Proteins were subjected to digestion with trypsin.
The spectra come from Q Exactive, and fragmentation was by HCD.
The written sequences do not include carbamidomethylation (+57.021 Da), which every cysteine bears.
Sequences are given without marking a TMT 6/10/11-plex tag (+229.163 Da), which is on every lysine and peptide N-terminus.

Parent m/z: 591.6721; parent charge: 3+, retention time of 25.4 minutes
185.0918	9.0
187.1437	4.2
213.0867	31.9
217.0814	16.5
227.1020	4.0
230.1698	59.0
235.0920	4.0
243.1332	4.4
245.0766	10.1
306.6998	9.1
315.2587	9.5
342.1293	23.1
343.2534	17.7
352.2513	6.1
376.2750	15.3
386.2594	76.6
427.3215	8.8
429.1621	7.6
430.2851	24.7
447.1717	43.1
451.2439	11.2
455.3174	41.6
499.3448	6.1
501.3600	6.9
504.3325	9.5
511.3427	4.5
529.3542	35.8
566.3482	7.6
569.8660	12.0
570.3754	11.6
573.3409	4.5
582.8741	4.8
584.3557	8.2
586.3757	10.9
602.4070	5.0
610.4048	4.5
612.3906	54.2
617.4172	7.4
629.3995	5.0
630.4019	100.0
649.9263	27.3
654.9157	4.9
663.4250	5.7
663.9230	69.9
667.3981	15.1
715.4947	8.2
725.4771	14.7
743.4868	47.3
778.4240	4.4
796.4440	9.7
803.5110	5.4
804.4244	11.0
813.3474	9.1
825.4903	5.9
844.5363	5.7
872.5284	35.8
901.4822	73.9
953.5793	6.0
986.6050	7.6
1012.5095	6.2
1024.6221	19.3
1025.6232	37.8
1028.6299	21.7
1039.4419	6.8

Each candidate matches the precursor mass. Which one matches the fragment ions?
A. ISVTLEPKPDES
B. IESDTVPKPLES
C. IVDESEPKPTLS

Option: A; peptide: ISVTLEPKPDES.

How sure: 99%
Labelled peaks: 235.09: y2; 447.17: y4; 804.42: y5; 901.48: y6; 451.24: y6^2; 343.25: b1; 430.29: b2; 529.35: b3; 630.40: b4; 743.49: b5; 872.53: b6; 663.92: b8^2; 217.08: y2-H2O; 429.16: y4-H2O; 1012.51: y7-H2O; 511.34: b3-H2O; 612.39: b4-H2O; 725.48: b5-H2O; 654.92: b8-H2O^2; 315.26: a1; 501.36: a3; 602.41: a4; 715.49: a5; 844.54: a6; 185.09: int PD-CO; 213.09: int PD; 227.10: int EP; 243.13: int LE; 245.08: int DE; 342.13: int PDE; 427.32: int PK-CO; 455.32: int PK; 566.35: int EPK-H2O; 584.36: int EPK; 667.40: int PKPD; 796.44: int PKPDE; 230.17: cleaved tag